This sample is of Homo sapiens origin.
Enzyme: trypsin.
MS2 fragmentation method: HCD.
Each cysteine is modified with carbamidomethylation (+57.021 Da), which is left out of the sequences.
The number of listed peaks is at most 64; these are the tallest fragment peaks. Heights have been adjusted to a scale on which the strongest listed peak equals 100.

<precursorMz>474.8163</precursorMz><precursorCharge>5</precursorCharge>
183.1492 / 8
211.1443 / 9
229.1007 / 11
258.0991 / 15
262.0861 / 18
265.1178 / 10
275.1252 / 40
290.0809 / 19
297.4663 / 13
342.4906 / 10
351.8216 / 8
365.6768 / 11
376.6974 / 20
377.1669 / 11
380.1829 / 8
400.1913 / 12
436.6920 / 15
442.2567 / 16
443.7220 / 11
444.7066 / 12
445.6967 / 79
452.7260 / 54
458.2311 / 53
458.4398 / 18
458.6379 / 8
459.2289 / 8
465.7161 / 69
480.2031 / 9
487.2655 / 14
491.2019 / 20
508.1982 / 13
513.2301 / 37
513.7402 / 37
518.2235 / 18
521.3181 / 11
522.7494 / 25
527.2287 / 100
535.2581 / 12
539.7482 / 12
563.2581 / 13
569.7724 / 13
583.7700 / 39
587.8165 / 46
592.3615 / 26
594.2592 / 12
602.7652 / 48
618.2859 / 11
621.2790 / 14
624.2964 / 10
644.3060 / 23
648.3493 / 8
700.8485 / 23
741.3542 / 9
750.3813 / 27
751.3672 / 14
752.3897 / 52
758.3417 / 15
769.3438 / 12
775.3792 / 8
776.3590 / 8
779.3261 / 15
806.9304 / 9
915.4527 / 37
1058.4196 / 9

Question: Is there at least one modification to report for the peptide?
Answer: The answer is no.

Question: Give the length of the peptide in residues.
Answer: Number of residues: 18.

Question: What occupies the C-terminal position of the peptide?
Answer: The residue is lysine (K).

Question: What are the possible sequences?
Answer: HHTDQRDYICEYCARAFK (very strong)

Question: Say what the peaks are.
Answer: y4 = 521.3181 | y5 = 592.3615 | y6 = 752.3897 | y6^2 = 376.6974 | y7 = 915.4527 | y7^2 = 458.2311 | y8^2 = 522.7494 | y9^2 = 602.7652 | b2 = 275.1252 | b4 = 491.2019 | b7^2 = 445.6967 | b7^3 = 297.4663 | b8^2 = 527.2287 | b8^3 = 351.8216 | b9^2 = 583.7700 | y8-18^2 = 513.7402 | y9-17^2 = 594.2592 | b6-17 = 758.3417 | b7-18^2 = 436.6920 | b8-18^2 = 518.2235 | internal CE-28 = 262.0861 | internal CE = 290.0809 | internal DQR = 400.1913 | internal QRDY = 563.2581